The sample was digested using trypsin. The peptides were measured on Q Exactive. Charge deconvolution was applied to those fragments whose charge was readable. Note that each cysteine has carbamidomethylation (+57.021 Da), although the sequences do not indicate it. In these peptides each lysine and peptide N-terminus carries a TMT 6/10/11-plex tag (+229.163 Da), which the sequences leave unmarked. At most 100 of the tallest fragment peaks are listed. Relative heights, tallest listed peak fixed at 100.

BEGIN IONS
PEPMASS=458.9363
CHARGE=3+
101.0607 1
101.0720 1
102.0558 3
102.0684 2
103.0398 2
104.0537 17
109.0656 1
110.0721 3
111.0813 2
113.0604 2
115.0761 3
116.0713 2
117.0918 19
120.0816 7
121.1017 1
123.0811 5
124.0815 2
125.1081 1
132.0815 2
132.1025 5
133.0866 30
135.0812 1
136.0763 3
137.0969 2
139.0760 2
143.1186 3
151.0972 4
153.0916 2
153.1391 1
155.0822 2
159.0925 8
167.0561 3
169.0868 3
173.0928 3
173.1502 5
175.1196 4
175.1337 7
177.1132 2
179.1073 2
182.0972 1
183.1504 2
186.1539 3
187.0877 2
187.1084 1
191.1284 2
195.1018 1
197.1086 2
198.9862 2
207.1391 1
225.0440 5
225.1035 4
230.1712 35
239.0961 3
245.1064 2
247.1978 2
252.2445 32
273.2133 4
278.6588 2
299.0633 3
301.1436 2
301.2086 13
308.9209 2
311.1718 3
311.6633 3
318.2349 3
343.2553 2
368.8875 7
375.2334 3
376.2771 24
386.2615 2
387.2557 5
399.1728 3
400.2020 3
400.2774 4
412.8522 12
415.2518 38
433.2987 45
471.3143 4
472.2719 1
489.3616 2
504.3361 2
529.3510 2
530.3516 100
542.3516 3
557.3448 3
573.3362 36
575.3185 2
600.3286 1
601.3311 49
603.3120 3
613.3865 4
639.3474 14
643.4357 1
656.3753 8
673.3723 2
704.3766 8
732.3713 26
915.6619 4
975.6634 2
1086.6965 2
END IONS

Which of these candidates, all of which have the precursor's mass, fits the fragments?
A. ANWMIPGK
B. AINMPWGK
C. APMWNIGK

The answer is ANWMIPGK, option A. The number of matched b and y ions is 8 for A, 3 for B and 3 for C.

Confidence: 99%
Identified fragments: 104.05 is imm(M), 155.08 is PG internal, 159.09 is imm(W), 230.17 is cleaved tag, 273.21 is a1, 301.21 is b1, 376.28 is y1, 387.26 is a2, 415.25 is b2, 433.30 is y2, 472.27 is y6-NH3 2+, 530.35 is y3, 573.34 is a3, 601.33 is b3, 643.44 is y4, 704.38 is a4, 732.37 is b4